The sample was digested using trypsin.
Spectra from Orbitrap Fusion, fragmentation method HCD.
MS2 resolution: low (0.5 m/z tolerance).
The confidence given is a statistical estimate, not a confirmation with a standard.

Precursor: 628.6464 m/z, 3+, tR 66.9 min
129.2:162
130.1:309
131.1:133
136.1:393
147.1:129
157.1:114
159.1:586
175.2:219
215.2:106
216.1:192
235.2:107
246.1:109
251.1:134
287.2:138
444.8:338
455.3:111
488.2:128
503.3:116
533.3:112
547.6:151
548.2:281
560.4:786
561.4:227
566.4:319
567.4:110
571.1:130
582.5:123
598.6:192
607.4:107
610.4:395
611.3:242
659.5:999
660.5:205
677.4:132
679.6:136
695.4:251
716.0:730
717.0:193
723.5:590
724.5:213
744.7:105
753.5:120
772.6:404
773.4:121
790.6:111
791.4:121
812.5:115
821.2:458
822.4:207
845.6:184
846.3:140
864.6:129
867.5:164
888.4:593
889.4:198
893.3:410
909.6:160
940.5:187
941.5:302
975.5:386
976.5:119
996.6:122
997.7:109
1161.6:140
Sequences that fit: {"RVGSPLLWSPNEEEDR": "99%"}
Mods: none
Elemental formula: C81H126N24O28
Error: +0.0 ppm
Matched intensity: 35%
Peaks accounted for:
- 175.2: y1
- 548.2: y4
- 677.4: y5
- 791.4: y6
- 888.4: y7
- 444.8: y7^2+
- 975.5: y8
- 488.2: y8^2+
- 1161.6: y9
- 864.6: y15^2+
- 610.4: b6
- 723.5: b7
- 909.6: b8
- 455.3: b8^2+
- 996.6: b9
- 547.6: b10^2+
- 129.2: a1
- 157.1: b3^2+ or y1-H2O
- 159.1: immonium W
- 724.5: b7 isotope
- 889.4: y7 isotope
- 976.5: y8 isotope